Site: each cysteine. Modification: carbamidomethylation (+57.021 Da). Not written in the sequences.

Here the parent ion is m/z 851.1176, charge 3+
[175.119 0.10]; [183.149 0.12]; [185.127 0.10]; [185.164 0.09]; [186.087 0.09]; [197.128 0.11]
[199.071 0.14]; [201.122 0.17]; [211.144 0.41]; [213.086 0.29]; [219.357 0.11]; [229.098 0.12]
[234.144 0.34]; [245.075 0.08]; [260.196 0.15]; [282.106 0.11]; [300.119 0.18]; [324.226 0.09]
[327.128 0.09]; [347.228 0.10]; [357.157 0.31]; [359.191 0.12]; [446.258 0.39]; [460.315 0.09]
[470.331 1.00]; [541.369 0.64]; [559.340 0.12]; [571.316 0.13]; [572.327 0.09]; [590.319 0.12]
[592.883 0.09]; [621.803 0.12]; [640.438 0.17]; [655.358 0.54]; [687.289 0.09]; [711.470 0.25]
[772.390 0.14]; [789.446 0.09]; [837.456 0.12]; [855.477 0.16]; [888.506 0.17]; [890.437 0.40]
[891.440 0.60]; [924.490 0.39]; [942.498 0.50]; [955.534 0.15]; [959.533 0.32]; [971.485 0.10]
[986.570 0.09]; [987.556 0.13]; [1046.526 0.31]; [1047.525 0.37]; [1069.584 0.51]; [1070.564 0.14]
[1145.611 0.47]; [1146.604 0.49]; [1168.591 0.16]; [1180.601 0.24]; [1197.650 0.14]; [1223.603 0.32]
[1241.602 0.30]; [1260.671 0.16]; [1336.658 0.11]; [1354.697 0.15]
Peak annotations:
260.196,y2
470.331,y4
541.369,y5
640.438,y6
711.470,y7
955.534,y9
1069.584,y10
1197.650,y11
655.358,b5
855.477,b7
942.498,b8
1241.602,b11
1354.697,b12
1180.601,y11-NH3
590.319,y11-H2O^2
837.456,b7-H2O
924.490,b8-H2O
1223.603,b11-H2O
183.149,int. PL-CO
201.122,int. IS
211.144,int. PL
213.086,int. PD
245.075,int. DE
282.106,int. SPD-H2O
300.119,int. SPD
324.226,int. PLL
Likeliest peptide: YIQHISLSPDSIQNDEAVAPLLK
Confidence in the match: almost certain
PTMs: none; Elemental formula: C114H183N29O37; Error: -0.8 ppm; Intensity explained: 51%; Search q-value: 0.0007; Protein's organism: Mus musculus; Observed mass: 2550.331 Da; Residues the ladder does not order: Y1-I5, S6-L7, P9-S11, D15-E16, P20-L21, L22-K23
Further peaks fit a co-eluting peptide: AEPMQWASLELPTTK/2 at m/z 851.43, with y4 446.258, y5 559.340, y8 888.506, y9 959.533, y10 1145.611

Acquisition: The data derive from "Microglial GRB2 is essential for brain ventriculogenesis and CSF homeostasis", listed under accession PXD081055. Species sampled: Mus musculus. Experimental condition: material: whole brain; genotype: microglia-specific Grb2 knockout (Cx3cr1-Cre Grb2 fl/fl); health: hydrocephalus. Cleavage enzyme: trypsin. Spectra from Q Exactive Plus, fragmentation method HCD.